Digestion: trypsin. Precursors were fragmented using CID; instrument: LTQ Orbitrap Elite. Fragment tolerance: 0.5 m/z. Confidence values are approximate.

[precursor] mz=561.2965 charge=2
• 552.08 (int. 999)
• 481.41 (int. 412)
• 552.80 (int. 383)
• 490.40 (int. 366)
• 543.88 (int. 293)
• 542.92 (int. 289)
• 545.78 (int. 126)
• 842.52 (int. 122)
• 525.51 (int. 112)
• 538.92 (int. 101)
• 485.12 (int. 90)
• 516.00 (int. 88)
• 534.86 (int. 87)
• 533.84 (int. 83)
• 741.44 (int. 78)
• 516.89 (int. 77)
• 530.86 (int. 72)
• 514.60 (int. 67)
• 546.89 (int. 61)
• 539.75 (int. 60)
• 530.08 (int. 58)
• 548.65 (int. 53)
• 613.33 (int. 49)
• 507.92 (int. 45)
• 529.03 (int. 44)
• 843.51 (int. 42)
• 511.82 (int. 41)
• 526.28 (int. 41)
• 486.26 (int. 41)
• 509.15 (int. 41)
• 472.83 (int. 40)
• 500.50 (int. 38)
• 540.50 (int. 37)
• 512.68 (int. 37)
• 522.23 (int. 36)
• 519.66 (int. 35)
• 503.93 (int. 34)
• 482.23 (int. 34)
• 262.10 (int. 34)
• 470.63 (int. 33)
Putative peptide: AAHTQKFYR
Estimated confidence: 0.99
Also possible: n/a
Chemical formula: C51H76N16O13 | Theoretical neutral mass: 1120.5778 Da | Share of listed intensity explained: 46% | Cleavages seen: 5 of 8 | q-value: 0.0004 | Stretches of unproven order: F7-R9
Peak annotations: 262.10 -> b3-H2O+ | 481.41 -> y7-H2O++ | 485.12 -> y3+ | 490.40 -> y7++ | 552.08 -> prec-H2O++ | 613.33 -> y4+ | 741.44 -> y5+ | 842.52 -> y6+ | 843.51 -> y6+ isotope